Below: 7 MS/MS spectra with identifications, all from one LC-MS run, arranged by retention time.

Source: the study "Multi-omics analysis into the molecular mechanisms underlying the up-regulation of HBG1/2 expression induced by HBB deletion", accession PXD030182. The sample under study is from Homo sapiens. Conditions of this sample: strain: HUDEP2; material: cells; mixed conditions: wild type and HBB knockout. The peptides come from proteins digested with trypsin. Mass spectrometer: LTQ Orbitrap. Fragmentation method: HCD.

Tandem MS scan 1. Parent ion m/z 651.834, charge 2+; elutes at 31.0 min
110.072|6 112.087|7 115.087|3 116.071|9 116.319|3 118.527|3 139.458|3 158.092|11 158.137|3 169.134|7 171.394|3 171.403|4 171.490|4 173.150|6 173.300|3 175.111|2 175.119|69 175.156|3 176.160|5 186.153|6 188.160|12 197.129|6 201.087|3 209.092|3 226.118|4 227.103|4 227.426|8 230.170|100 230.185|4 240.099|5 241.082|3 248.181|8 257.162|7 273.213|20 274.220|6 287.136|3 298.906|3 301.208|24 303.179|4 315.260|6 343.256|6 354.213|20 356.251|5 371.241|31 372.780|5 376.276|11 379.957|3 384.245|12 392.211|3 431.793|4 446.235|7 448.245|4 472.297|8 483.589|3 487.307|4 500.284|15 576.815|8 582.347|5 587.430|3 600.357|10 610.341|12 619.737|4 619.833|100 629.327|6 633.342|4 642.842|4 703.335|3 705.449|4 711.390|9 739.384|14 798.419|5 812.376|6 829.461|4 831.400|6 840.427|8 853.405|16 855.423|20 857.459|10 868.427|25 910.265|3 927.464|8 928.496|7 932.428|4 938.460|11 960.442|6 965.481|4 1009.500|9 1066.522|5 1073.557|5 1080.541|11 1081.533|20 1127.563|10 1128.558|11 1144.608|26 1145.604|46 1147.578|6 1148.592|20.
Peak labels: 175.119: y1 +R; 371.241: y3 +PV; 500.284: y4 +E; 629.327: y5 +E; 855.423: y7 +PE; 301.208: b1 +(+229.16)-A; 448.245: b2 +M(+15.99); 932.428: b6; 1128.558: b8 +PV; 158.092: y1-NH3; 257.162: y2-NH3; 354.213: y3-NH3; 938.460: y8-CH4SO; 384.245: b2-CH4SO; 610.341: b4-CH4SO; 739.384: b5-CH4SO; 868.427: b6-CH4SO; 965.481: b7-CH4SO; 273.213: a1; 619.833: parent-CH4SO^2; 112.087: Imm-R-NH3; 230.170: tag ion
Candidate: (+229.16)-AM(+15.99)PEEEPVR (0.99)
Chemical formula: C52[13C]4H92N13[15N]O19S
Monoisotopic mass: 1301.6488 Da
Protein match: Probable ATP-dependent RNA helicase DDX27 (DDX27, Q96GQ7)
Neutral mass: 1301.653 Da
Stretches of unproven order: P3-E4, P7-V8

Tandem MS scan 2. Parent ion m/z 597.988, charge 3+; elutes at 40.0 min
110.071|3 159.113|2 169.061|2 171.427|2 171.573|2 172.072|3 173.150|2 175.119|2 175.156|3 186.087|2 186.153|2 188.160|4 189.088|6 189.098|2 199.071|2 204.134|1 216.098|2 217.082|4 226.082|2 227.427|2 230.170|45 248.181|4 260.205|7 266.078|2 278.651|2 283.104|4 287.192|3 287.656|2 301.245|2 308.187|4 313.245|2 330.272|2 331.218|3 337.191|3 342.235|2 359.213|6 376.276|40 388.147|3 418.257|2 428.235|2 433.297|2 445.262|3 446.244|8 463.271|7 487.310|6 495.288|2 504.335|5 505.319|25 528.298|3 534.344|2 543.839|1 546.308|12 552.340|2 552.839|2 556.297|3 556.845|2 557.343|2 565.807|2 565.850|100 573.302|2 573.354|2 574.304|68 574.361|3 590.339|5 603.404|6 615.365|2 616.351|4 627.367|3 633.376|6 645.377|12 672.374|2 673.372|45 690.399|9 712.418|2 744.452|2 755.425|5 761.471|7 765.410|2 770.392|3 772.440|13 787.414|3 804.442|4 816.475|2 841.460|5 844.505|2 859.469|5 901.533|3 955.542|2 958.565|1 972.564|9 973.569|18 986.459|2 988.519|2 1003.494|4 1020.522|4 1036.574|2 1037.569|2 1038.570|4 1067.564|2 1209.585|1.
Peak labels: 376.276: y1 +K(+229.16); 505.319: y2 +E; 633.376: y3 +Q; 690.399: y4 +G; 804.442: y5 +N; 1020.522: y7 +SE; 359.213: b1 +(+229.16)-E; 446.244: b2 +S; 574.304: b3 +Q; 673.372: b4 +V; 772.440: b5 +V; 859.469: b6 +S; 988.519: b7 +E; 487.310: y2-H2O; 615.365: y3-H2O; 616.351: y3-NH3; 308.187: y3-H2O^2; 337.191: y4-NH3^2; 787.414: y5-NH3; 1003.494: y7-NH3; 428.235: b2-H2O; 556.297: b3-H2O; 841.460: b6-H2O; 331.218: a1; 546.308: a3; 645.377: a4; 172.072: internal-NG; 186.087: internal-GQ; 189.088: internal-SE-CO; 199.071: internal-SE-H2O; 216.098: internal-SQ; 217.082: internal-SE; 388.147: internal-SENG; 230.170: tag ion
Candidate: (+229.16)-ESQVVSENGQEK(+229.16) (0.99)
Chemical formula: C69[13C]8H128N18[15N]2O28
Monoisotopic mass: 1790.9416 Da
Protein match: Chromodomain-helicase-DNA-binding protein 7 (CHD7, Q9P2D1)
Neutral mass: 1790.942 Da
Stretches of unproven order: none

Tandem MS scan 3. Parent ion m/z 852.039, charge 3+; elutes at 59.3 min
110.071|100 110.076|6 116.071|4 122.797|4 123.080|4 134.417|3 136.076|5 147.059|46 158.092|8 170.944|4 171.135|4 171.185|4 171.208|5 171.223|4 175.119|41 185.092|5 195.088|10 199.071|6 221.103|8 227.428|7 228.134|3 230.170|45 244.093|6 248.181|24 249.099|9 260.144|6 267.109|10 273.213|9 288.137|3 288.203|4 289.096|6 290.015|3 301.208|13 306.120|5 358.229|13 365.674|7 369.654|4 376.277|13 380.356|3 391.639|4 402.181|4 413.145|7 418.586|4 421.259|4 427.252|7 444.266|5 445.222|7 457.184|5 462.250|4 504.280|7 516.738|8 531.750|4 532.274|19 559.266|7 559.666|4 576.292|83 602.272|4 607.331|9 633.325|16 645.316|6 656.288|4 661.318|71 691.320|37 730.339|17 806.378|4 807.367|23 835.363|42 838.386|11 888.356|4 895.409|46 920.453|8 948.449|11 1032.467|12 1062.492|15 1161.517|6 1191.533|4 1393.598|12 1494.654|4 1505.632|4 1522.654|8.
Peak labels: 175.119: y1 +R; 288.203: y2 +L; 462.250: y3 +C[+71.0371]; 576.292: y4 +N; 691.320: y5 +D; 838.386: y6 +F; 895.409: y7 +G; 1032.467: y8 +H; 516.738: y8^2; 1161.517: y9 +E; 301.208: b1 +[+229.1629]-A; 358.229: b2 +G; 532.274: b3 +C[+71.0371]; 661.318: b4 +E; 835.363: b5 +C[+71.0371]; 948.449: b6 +L; 1062.492: b7 +N; 1191.533: b8 +E; 1393.598: b10 +SD; 158.092: y1-NH3; 445.222: y3-NH3; 559.266: y4-NH3; 273.213: a1; 504.280: a3; 633.325: a4; 807.367: a5; 920.453: a6; 195.088: internal-HG; 228.134: internal-LN; 244.093: internal-NE; 249.099: internal-EH-H2O; 260.144: internal-C[+71.0371]L-CO; 267.109: internal-EH; 288.137: internal-C[+71.0371]L; 289.096: internal-NC[+71.0371]; 402.181: internal-C[+71.0371]LN; 457.184: internal-HGFD; 110.071: Imm-H; 230.170: tag ion
Candidate: [+229.1629]-AGC[+71.0371]EC[+71.0371]LNESDEHGFDNC[+71.0371]LR (0.90)
Protein match: Thioredoxin-like protein 1 (TXNL1, O43396)
Neutral mass: 2553.095 Da

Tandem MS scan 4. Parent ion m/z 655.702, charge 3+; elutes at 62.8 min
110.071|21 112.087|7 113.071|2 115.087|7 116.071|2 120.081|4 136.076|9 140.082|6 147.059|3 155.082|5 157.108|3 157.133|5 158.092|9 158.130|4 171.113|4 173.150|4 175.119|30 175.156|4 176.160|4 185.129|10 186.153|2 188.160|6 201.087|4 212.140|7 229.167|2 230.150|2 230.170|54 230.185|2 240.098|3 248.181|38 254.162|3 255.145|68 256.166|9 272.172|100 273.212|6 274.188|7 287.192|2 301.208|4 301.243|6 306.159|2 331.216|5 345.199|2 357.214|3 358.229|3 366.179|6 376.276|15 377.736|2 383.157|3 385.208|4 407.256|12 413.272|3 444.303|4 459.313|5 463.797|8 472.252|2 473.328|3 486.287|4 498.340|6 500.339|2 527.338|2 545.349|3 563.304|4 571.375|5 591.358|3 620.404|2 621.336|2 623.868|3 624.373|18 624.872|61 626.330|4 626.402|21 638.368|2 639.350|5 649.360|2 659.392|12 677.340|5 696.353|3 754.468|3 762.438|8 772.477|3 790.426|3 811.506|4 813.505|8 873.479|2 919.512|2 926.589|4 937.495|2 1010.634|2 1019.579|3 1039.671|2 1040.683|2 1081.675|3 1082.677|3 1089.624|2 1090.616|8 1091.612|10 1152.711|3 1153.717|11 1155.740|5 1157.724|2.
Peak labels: 175.119: y1 +R; 696.353: y5; 937.495: y7 +QI; 331.216: b1 +(+229.16)-T; 444.303: b2 +I; 545.349: b3 +T; 659.392: b4 +N; 772.477: b5 +L; 157.108: y1-H2O; 158.092: y1-NH3; 527.338: b3-H2O; 754.468: b5-H2O; 110.071: Imm-H; 112.087: Imm-R-NH3; 230.170: tag ion
Candidate: (+229.16)-TITNLQQQIQQHQR (0.90)
Chemical formula: C80[13C]4H142N27[15N]O26
Monoisotopic mass: 1964.0755 Da
Protein match: Trinucleotide repeat-containing gene 6C protein (TNRC6C, Q9HCJ0)
Neutral mass: 1964.084 Da
Stretches of unproven order: Q8-I9, Q10-Q13

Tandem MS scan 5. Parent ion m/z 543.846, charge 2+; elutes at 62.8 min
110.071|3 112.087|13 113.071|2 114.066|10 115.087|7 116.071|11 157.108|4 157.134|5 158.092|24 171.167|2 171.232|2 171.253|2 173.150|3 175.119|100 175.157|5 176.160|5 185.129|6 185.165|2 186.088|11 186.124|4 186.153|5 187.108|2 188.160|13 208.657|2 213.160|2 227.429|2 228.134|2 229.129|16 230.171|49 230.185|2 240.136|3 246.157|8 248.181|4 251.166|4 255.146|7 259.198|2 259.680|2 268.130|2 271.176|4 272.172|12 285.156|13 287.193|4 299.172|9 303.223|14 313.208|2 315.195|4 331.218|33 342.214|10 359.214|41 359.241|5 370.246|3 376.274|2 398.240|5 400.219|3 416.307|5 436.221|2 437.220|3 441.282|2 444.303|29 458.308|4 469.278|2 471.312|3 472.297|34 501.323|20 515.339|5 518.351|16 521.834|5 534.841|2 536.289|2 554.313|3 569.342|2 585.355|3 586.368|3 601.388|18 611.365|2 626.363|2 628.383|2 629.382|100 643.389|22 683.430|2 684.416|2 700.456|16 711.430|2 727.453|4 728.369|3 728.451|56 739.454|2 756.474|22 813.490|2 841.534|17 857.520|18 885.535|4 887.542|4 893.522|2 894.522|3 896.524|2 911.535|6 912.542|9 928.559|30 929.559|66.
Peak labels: 175.119: y1 +R; 246.157: y2 +A; 359.241: y3 +L; 458.308: y4 +V; 586.368: y5 +Q; 643.389: y6 +G; 756.474: y7 +I; 331.218: b1 +(+229.16)-T; 444.303: b2 +I; 501.323: b3 +G; 629.382: b4 +Q; 728.451: b5 +V; 841.534: b6 +L; 157.108: y1-H2O; 158.092: y1-NH3; 229.129: y2-NH3; 342.214: y3-NH3; 441.282: y4-NH3; 569.342: y5-NH3; 626.363: y6-NH3; 739.454: y7-NH3; 711.430: b5-NH3; 303.223: a1; 416.307: a2; 601.388: a4; 700.456: a5; 534.841: parent-H2O^2; 157.134: internal-LA-CO; 185.129: internal-LA; 185.165: internal-VL-CO; 186.088: internal-GQ; 213.160: internal-VL; 228.134: internal-QV; 285.156: internal-GQV; 299.172: internal-IGQ; 398.240: internal-IGQV; 112.087: Imm-R-NH3; 230.171: tag ion
Candidate: (+229.16)-TIGQVLAR (0.99)
Chemical formula: C45[13C]4H88N13[15N]O13
Monoisotopic mass: 1085.6760 Da
Protein match: EKC/KEOPS complex subunit TP53RK (TP53RK, Q96S44)
Neutral mass: 1085.677 Da
Stretches of unproven order: none

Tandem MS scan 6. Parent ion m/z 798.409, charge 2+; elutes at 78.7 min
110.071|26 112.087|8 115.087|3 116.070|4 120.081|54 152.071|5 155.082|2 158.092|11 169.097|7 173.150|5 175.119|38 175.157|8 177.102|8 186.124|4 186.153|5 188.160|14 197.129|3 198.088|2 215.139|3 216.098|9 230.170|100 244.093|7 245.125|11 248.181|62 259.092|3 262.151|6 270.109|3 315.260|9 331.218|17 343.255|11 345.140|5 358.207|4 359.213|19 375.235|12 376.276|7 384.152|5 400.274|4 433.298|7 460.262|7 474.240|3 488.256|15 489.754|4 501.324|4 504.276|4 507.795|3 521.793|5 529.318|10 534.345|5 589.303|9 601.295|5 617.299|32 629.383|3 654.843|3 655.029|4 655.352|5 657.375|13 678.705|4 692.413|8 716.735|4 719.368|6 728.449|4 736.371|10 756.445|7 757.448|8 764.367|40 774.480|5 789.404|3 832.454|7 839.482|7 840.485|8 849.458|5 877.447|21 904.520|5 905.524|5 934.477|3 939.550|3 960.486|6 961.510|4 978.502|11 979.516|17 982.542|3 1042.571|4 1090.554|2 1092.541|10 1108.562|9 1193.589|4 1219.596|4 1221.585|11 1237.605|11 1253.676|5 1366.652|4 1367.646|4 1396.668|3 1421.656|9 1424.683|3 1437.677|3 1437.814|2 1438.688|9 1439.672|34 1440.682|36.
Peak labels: 175.119: y1 +R; 262.151: y2 +S; 375.235: y3 +L; 504.276: y4 +E; 719.368: y6 +TN; 832.454: y7 +L; 979.516: y8 +F; 1108.562: y9 +E; 1237.605: y10 +E; 359.213: b1 +(+229.16)-E; 488.256: b2 +E; 617.299: b3 +E; 764.367: b4 +F; 877.447: b5 +L; 978.502: b6 +T; 1092.541: b7 +N; 1221.585: b8 +E; 158.092: y1-NH3; 245.125: y2-NH3; 358.207: y3-NH3; 601.295: y5-NH3; 961.510: y8-H2O; 1090.554: y9-H2O; 1219.596: y10-H2O; 960.486: b6-H2O; 331.218: a1; 460.262: a2; 589.303: a3; 736.371: a4; 849.458: a5; 1193.589: a8; 789.404: parent-H2O^2; 345.140: internal-TNE; 112.087: Imm-R-NH3; 120.081: Imm-F; 230.170: tag ion
Candidate: (+229.16)-EEEFLTNELSR (0.99)
Chemical formula: C66[13C]4H111N16[15N]O25
Monoisotopic mass: 1594.8042 Da
Protein match: Coiled-coil domain-containing protein 6 (CCDC6, Q16204)
Neutral mass: 1594.803 Da
Stretches of unproven order: none

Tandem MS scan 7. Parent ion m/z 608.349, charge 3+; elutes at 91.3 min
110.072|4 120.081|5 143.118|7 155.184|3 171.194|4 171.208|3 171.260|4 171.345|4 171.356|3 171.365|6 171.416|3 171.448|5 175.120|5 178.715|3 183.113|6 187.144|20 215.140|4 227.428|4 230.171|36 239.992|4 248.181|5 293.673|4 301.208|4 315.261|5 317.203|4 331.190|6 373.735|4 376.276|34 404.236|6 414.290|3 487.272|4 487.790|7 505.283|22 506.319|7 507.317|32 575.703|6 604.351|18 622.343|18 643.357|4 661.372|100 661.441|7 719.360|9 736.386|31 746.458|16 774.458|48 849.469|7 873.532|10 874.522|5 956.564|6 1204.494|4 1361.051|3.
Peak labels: 376.276: y1 +K(+229.16); 507.317: y2 +M; 622.343: y3 +D; 736.386: y4 +N; 849.469: y5 +L; 317.203: b1 +(+229.16)-S; 404.236: b2 +S; 505.283: b3 +T; 604.351: b4 +V; 661.372: b5 +G; 774.458: b6 +L; 873.532: b7 +V; 719.360: y4-NH3; 487.272: b3-H2O; 643.357: b5-H2O; 956.564: b8-H2O; 746.458: a6; 187.144: internal-TL-CO; 215.140: internal-TL; 230.171: tag ion
Candidate: (+229.16)-SSTVGLVTLNDMK(+229.16) (0.99)
Chemical formula: C73[13C]8H141N17[15N]2O25S
Monoisotopic mass: 1822.0276 Da
Neutral mass: 1822.025 Da
Stretches of unproven order: none